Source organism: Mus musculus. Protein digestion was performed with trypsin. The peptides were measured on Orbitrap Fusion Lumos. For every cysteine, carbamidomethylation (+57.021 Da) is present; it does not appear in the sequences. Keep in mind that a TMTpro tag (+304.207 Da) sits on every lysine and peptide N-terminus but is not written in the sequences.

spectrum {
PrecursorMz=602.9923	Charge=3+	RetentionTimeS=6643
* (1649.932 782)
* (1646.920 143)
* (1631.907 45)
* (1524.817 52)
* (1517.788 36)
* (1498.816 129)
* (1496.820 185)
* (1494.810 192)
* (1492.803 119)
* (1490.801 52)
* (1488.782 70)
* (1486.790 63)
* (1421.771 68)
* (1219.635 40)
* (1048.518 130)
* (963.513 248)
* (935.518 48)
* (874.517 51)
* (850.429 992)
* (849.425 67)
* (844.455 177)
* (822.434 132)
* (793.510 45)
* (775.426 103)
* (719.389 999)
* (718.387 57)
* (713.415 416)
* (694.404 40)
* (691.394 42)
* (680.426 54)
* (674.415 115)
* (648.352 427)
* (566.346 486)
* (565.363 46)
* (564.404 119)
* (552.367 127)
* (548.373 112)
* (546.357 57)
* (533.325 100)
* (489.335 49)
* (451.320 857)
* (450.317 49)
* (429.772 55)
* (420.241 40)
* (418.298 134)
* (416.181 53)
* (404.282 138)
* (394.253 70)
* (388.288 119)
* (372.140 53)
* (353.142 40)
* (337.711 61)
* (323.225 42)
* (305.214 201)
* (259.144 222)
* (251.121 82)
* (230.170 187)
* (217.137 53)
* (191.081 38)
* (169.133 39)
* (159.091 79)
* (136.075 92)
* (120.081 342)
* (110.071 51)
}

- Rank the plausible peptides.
  VEDAMLMFDK
Confidence: 0.99

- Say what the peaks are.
  - 120.081: imm. F
- 305.214: whole tag
- 404.282: b1
- 451.320: y1
- 533.325: b2
- 566.346: y2
- 648.352: b3
- 691.394: a4
- 713.415: y3
- 719.389: b4
- 822.434: a5
- 844.455: y4
- 850.429: b5
- 935.518: a6
- 963.513: b6

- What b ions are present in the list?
  b1, b2, b3, b4, b5 and b6.

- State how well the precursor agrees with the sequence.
  By calculation the m/z is 602.9924, which means an error of -0.1 ppm.

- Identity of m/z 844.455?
  m/z 844.455 is due to y4, that is, the last 4 residues (MFDK), charge 1+.

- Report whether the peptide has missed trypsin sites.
  No site was missed.